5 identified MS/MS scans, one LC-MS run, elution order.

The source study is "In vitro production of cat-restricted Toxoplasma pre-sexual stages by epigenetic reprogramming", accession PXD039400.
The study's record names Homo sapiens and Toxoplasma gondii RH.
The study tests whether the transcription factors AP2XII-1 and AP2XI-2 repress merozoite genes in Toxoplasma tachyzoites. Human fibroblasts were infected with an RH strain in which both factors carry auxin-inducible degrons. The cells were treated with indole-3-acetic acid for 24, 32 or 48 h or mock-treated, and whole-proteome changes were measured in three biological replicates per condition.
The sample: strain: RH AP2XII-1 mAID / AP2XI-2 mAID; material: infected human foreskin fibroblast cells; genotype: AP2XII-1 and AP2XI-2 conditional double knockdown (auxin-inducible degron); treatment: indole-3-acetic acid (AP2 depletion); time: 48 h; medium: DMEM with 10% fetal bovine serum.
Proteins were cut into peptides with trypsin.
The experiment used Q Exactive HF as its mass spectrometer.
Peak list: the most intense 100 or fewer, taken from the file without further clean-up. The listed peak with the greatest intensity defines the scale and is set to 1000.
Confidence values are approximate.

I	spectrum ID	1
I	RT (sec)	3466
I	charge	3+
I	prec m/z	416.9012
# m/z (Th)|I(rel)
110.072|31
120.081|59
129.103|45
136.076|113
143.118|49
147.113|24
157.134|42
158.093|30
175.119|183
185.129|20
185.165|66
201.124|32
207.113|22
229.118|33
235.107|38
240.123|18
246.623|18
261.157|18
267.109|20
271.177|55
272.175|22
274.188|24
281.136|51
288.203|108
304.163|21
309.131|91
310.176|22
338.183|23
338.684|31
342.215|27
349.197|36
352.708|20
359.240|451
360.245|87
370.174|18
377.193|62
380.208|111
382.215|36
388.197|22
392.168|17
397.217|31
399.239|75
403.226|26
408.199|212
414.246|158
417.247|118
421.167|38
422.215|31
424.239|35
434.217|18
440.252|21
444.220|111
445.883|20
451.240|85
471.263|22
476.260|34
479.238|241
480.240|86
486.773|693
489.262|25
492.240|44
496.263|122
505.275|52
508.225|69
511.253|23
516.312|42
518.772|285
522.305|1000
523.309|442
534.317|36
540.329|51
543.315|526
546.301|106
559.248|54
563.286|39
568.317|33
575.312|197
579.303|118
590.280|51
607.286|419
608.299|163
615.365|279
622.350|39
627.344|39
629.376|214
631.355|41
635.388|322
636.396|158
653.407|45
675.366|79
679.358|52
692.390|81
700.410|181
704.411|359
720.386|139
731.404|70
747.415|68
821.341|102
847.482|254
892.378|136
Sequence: LFDLRNMALR
How sure: 90%
Other candidates: nothing close
Identified fragments: immonium F (120.081) | y1-NH3 (158.093) | y1 (175.119) | b2 (261.157) | y2-NH3 (271.177) | y2 (288.203) | y3-NH3 (342.215) | y3 (359.240) | y3 13C (360.245) | b6²⁺ (380.208) | b4-H2O (471.263) | b4 (489.262) | y9²⁺ (568.317)
Likely also present: GIVEFASKPAAR [z=3] - y4 (414.246) | y6 (629.376) | y7 (700.410) | y8 (847.482)

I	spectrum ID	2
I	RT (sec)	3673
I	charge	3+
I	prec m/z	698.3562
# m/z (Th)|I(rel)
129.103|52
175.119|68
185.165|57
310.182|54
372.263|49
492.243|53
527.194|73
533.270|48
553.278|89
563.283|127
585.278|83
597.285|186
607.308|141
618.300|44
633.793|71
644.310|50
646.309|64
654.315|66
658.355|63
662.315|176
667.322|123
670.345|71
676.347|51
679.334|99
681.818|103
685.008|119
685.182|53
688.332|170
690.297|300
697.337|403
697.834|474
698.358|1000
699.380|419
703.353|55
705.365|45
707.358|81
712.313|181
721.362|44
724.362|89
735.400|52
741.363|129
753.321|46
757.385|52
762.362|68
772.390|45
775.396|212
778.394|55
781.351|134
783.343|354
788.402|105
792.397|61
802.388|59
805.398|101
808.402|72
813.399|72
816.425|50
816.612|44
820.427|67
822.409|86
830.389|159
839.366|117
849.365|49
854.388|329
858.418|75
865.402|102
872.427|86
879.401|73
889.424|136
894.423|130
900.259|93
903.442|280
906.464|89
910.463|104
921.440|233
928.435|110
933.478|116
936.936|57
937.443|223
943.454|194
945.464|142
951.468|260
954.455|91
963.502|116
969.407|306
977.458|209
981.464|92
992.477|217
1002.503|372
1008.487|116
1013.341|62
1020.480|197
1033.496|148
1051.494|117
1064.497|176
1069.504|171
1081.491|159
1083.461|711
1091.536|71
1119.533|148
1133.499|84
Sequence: NHPLSATAEAVVDEEGTPKK
How sure: 90%
Other candidates: nothing close
Identified fragments: y1-H2O (129.103) | y3 (372.263) | b13-H2O²⁺ (644.310) | prec³⁺ (698.358) | b7-H2O (703.353) | b7 (721.362) | y7 (788.402) | b8 (792.397) | y16²⁺ (816.425) | y8 (903.442) | b9 (921.440) | b10 (992.477) | y9 (1002.503) | b11 (1091.536)

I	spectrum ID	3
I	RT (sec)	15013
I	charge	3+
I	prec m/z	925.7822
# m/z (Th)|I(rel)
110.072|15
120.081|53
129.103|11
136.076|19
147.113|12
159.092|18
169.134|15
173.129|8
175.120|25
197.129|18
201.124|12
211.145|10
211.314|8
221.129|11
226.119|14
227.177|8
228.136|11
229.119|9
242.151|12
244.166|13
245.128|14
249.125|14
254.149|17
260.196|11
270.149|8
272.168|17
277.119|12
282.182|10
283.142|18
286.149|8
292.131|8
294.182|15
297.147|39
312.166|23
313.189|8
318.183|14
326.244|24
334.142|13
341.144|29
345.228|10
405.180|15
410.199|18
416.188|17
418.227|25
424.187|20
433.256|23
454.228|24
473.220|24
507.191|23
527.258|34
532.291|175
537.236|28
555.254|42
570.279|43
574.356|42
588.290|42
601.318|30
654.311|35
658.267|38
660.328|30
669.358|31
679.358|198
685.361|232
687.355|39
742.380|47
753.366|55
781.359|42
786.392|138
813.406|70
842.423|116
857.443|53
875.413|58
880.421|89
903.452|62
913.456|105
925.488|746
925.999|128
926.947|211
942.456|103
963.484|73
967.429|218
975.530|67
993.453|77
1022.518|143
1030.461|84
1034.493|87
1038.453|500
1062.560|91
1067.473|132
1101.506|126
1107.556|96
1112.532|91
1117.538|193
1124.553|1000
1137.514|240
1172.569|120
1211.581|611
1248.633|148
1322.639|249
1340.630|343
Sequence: ASSSLAAVAAGDSSFLESPNAYFPYPR
How sure: 90%
Other candidates: nothing close
Identified fragments: immonium F (120.081) | immonium Y (136.076) | int(SL-CO) (173.129) | y1 (175.120) | int(SL) (201.124) | int(AAV) (242.151) | int(FP) (245.128) | y2 (272.168) | int(PNA) (283.142) | int(AAVA) (313.189) | y4 (532.291) | b7-H2O (570.279) | b7 (588.290) | b8-H2O (669.358) | y5 (679.358) | b8 (687.355) | y6 (842.423) | y7 (913.456) | y9 (1124.553) | y10 (1211.581) | b15 (1322.639) | y11 (1340.630)

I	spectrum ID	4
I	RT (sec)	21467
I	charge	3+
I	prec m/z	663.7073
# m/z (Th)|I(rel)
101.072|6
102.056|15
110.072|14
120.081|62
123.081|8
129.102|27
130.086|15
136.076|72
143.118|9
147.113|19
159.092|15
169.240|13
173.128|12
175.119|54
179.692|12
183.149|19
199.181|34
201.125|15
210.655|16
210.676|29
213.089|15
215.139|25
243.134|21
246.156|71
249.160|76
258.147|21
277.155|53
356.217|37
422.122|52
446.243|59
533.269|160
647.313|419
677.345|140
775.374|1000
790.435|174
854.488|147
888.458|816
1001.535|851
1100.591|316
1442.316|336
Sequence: LYASEILVVLLQNSAEAR
How sure: 99%
Other candidates: nothing close
Identified fragments: immonium Q (101.072) | immonium E (102.056) | immonium Y (136.076) | y1 (175.119) | int(EI-CO) (215.139) | int(EI) (243.134) | y2 (246.156) | a2 (249.160) | b2 (277.155) | int(EIL) (356.217) | y4 (446.243) | y5 (533.269) | y6 (647.313) | b6 (677.345) | y7 (775.374) | b7 (790.435) | y8 (888.458) | y9 (1001.535) | y10 (1100.591)

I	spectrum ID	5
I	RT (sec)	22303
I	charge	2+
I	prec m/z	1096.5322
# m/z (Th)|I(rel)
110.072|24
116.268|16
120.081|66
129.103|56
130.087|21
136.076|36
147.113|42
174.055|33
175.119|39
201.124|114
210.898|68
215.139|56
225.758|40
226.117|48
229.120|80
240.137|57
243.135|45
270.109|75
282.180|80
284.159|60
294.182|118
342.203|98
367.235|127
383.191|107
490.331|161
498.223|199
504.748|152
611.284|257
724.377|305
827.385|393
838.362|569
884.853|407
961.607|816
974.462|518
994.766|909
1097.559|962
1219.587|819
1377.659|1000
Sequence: EVIEC(cam)AISAMQHVLAMDFK
How sure: 90%
Other candidates: nothing close
Identified fragments: immonium H (110.072) | immonium F (120.081) | y1-H2O (129.103) | y1-NH3 (130.087) | y1 (147.113) | a2 (201.124) | b2 (229.120) | y2 (294.182) | b3 (342.203) | y5 (611.284) | y6 (724.377) | y10 (1219.587) | y12 (1377.659)